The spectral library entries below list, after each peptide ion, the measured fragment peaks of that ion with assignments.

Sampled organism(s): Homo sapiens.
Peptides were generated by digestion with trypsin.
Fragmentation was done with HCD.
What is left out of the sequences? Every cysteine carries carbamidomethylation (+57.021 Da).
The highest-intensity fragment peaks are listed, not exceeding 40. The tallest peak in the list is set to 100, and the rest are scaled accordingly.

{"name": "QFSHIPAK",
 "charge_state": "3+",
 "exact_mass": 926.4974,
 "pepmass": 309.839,
 "peaks": [[104.053, 12.8], [110.072, 63.6, "H immonium"], [120.081, 100.0, "F immonium"], [129.102, 59.0, "y1-H2O"], [130.086, 50.3, "y1-NH3"], [136.076, 14.7], [141.102, 24.0, "internal-PA-CO"], [147.113, 67.9, "y1"], [158.105, 7.3, "y3^2"], [169.097, 20.2, "internal-PA"], [179.093, 7.9], [186.091, 8.3], [187.108, 8.8], [197.103, 19.0, "internal-SH-CO"], [200.139, 9.5, "y2-H2O"], [218.150, 46.2, "y2"], [223.155, 10.9, "internal-HI-CO"], [225.098, 35.9, "internal-SH"], [227.613, 22.9], [230.128, 11.7], [231.113, 43.5], [251.150, 8.7, "internal-HI"], [258.124, 13.4, "b2-H2O"], [272.171, 12.0], [283.176, 11.0, "y5^2"], [315.202, 66.2, "y3"], [326.692, 14.0, "y6^2"], [338.182, 18.7, "internal-SHI"], [345.155, 12.2, "b3-H2O"], [372.166, 9.2, "internal-FSH"], [428.286, 16.3, "y4"], [437.192, 10.0], [454.219, 13.8], [455.202, 33.8], [465.186, 10.4], [472.275, 14.0], [482.214, 18.5, "b4-H2O"], [483.196, 31.8, "b4-NH3"], [568.287, 9.1], [596.282, 7.9, "b5-NH3"]]}
Match confidence: confident